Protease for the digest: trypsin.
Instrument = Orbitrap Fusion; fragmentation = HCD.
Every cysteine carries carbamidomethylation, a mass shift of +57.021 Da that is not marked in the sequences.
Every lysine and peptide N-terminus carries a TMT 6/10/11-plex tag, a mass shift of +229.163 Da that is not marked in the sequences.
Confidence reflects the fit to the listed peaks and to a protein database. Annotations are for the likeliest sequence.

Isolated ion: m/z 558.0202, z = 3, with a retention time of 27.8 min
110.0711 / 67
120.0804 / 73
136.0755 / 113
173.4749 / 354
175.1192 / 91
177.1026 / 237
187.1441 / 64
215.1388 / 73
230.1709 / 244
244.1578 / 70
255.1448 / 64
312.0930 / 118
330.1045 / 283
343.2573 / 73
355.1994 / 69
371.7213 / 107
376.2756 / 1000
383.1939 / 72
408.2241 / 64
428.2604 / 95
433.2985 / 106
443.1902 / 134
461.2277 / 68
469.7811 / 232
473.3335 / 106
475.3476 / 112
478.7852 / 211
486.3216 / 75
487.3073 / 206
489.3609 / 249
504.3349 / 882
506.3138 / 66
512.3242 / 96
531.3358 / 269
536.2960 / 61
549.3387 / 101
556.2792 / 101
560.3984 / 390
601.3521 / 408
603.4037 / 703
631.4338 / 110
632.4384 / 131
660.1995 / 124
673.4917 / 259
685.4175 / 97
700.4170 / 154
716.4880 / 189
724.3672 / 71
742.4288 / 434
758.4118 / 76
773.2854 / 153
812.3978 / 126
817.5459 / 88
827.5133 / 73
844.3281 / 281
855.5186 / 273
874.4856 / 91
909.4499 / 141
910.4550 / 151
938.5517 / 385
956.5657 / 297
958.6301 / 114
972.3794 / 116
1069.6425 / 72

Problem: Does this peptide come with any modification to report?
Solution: No, there is none to report.

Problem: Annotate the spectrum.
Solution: y1 at 376.2756; y2 at 504.3349; y3 at 603.4037; y4 at 716.4880; y5 at 817.5459; b1 at 343.2573; b3 at 531.3358; b5 at 685.4175; b6 at 742.4288; b7 at 855.5186; b8 at 956.5657; b9 at 1069.6425; y2-H2O at 486.3216; y2-NH3 at 487.3073; y2-NH3^2+ at 244.1578; b8-H2O at 938.5517; internal LT-CO at 187.1441; internal LT at 215.1388; whole tag at 230.1709

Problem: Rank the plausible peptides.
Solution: LSTPGGLTLVQK
Posterior probability: 99%
Not ruled out: -

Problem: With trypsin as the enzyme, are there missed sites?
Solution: Zero missed sites.

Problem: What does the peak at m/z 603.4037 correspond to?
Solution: Peak m/z 603.4037 -> y3: the last 3 residues (VQK), charge 1+.

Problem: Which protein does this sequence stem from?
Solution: MPN domain-containing protein (CHLRE_01g024300v5, A0A2K3E6D2), residues 501 to 512.

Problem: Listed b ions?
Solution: b1, b3, b5, b6, b7, b8 and b9.